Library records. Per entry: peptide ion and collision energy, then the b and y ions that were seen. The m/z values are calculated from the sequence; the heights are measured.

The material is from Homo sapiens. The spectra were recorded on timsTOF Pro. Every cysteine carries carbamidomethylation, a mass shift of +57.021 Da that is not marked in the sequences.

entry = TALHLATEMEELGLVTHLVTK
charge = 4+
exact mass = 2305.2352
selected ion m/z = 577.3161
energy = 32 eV
Product m/z | Abund | assignment
248.160 | 35.1 | y_2+
268.663 | 49.0 | b_5++
304.182 | 26.5 | b_6++
347.229 | 45.0 | y_3+
349.713 | 44.4 | y_6++
354.706 | 39.7 | b_7++
399.248 | 48.3 | y_7++
423.235 | 100.0 | b_4+
455.790 | 63.6 | y_8++
460.313 | 80.1 | y_4+
484.300 | 37.1 | y_9++
484.747 | 19.9 | b_9++
536.319 | 54.3 | b_5+
540.842 | 47.7 | y_10++
597.372 | 41.7 | y_5+
605.364 | 56.9 | y_11++
607.356 | 90.7 | b_6+
613.790 | 7.9 | b_11++
698.420 | 62.9 | y_6+
708.404 | 35.8 | b_7+
735.405 | 6.6 | y_13++
797.488 | 32.4 | y_7+
799.927 | 16.6 | y_14++
837.446 | 60.9 | b_8+
850.450 | 34.4 | y_15++
885.969 | 15.9 | y_16++
910.572 | 16.6 | y_8+
967.594 | 43.0 | y_9+
968.487 | 41.1 | b_9+
1080.678 | 7.3 | y_10+
1097.530 | 47.7 | b_10+
1226.572 | 21.2 | b_11+

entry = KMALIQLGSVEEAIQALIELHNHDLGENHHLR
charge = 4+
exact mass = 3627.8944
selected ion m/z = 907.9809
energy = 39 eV
Product m/z | Abund | assignment
425.262 | 51.7 | y_3+
444.264 | 66.7 | b_4+
557.348 | 16.1 | b_5+
585.831 | 31.0 | b_11++
650.352 | 42.5 | b_12++
676.364 | 73.6 | y_5+
685.407 | 90.8 | b_6+
739.853 | 11.5 | y_12++
742.413 | 12.6 | b_14++
796.395 | 94.2 | y_13++
798.491 | 55.2 | b_7+
860.917 | 24.1 | y_14++
942.544 | 62.1 | b_9+
955.045 | 14.9 | b_18++
975.512 | 28.7 | y_8+
1009.519 | 19.5 | y_17++
1041.613 | 23.0 | b_10+
1073.549 | 27.6 | y_18++
1130.091 | 100.0 | y_19++
1230.130 | 26.4 | y_21++
1327.702 | 24.1 | b_24++

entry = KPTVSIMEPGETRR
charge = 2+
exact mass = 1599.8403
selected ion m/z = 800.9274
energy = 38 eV
Product m/z | Abund | assignment
432.268 | 100.0 | y_3+
618.332 | 62.2 | y_5+
715.385 | 56.7 | y_6+
886.470 | 43.2 | b_8+
1169.587 | 51.4 | b_11+
1175.584 | 28.4 | y_10+